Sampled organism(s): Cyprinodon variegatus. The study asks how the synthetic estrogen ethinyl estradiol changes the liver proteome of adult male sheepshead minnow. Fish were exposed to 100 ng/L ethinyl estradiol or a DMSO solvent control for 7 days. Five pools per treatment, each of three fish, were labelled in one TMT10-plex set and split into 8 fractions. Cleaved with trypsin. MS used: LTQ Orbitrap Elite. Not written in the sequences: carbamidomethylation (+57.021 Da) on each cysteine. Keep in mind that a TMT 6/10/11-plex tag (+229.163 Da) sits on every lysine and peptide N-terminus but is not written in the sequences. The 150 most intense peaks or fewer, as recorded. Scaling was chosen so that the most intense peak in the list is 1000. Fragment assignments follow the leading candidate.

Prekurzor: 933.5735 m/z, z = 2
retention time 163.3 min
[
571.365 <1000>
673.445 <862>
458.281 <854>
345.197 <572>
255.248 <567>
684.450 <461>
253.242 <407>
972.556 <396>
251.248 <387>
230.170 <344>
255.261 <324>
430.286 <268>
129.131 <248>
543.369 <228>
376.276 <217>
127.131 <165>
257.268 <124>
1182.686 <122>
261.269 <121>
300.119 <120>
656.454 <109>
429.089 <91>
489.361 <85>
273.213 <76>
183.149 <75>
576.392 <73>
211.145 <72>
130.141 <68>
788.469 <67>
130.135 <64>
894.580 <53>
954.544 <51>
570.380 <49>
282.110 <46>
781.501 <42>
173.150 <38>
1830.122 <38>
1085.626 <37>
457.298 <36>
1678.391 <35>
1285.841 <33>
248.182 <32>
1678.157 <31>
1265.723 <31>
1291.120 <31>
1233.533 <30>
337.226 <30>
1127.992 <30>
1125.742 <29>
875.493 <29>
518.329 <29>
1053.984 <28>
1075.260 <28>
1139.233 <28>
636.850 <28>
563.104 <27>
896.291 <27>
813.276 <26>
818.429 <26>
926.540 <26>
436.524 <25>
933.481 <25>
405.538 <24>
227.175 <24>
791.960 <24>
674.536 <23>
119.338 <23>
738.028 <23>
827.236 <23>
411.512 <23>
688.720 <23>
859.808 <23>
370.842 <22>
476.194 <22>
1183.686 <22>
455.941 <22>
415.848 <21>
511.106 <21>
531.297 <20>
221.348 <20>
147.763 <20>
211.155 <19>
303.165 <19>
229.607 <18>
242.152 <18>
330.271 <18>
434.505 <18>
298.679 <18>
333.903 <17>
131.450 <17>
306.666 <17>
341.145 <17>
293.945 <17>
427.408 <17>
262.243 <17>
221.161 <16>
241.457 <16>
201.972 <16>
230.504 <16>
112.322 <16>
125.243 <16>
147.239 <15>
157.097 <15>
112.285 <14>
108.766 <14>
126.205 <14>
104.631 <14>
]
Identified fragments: 127.131 reporter ion, 129.131 reporter ion, 130.135 reporter ion, 130.141 reporter ion, 183.149 int(LP-28), 211.145 int(LP), 227.175 int(LL), 230.170 cleaved tag, 282.110 int(PSD-18), 300.119 int(PSD), 345.197 b1, 376.276 y1, 430.286 a2, 458.281 b2, 489.361 y2, 543.369 a3, 571.365 b3, 576.392 y3, 656.454 a4, 673.445 y4, 684.450 b4, 781.501 b5, 788.469 y5, 894.580 b6, 954.544 y7-18, 972.556 y7, 1182.686 y9, 1183.686 y9 isotope
Suggested sequence: DLLLPIPSDPSLK
Est. probability: 0.99
Elemental formula: C81[13C]8H150N16[15N]2O24; Calculated mass: 1865.1279 Da; Error: +2.4 ppm; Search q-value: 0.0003; Order taken from the database: P7-S8